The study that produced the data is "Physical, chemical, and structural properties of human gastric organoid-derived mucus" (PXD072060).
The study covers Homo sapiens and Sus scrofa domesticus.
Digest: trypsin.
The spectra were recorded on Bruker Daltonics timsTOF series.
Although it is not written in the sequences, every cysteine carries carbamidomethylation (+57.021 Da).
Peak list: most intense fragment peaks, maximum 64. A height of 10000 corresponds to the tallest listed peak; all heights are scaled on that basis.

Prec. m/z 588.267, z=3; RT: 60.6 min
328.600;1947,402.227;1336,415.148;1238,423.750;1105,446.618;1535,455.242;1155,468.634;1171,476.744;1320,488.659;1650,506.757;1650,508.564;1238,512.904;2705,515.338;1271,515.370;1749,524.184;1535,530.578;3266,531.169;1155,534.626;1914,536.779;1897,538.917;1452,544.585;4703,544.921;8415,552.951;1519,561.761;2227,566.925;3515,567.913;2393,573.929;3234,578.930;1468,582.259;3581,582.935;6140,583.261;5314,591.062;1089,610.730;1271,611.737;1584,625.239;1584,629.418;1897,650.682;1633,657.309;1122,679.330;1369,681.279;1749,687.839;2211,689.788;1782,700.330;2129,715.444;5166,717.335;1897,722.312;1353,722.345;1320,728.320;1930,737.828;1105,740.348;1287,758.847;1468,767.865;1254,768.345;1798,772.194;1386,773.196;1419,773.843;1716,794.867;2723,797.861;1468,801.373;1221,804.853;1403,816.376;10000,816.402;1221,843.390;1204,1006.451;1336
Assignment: MPCTEDYLSLILNR with a calcium ion in place of two protons (+37.947 Da) (unlocalised)
Posterior probability: 35%
Next best: none
Neutral mass: 1761.779 Da
Fragment assignments: 515.338 y4, 544.585 y13+++, 544.921 y13+++ 13C, 582.259 prec-H2O+++, 679.330 y11-NH3++, 687.839 y11++, 715.444 y6, 758.847 y12-H2O++, 772.194 b6, 816.376 y13++